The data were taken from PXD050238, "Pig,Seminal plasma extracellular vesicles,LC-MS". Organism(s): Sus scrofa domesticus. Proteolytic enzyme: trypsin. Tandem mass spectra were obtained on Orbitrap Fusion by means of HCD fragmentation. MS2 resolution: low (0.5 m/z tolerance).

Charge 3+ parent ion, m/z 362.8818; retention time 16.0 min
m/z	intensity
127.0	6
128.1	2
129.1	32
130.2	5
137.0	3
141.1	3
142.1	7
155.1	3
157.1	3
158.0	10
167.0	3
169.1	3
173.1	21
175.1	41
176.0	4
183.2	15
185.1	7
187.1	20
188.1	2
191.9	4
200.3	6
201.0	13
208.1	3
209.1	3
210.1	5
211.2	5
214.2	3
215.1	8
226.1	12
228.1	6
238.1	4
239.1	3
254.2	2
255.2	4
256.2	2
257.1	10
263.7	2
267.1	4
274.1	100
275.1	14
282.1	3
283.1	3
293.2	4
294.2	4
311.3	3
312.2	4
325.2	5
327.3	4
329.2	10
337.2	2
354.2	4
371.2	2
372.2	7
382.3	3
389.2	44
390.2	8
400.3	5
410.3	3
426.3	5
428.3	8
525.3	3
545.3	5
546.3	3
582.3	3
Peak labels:
175.1	y1 +R
274.1	y2 +V
389.2	y3 +D
545.3	y5 +GV
228.1	b2 +KV
329.2	b3 +T
428.3	b4 +V
257.1	y2-NH3
390.2	y3 iso1
546.3	y5 iso1
Plausible peptides:
1) KVTVNGVDVR [99%]
Chemical formula: C46H83N15O15; Precursor error: +3.9 ppm; Cleavages seen: 7 of 9; Precursor neutral mass: 1085.624 Da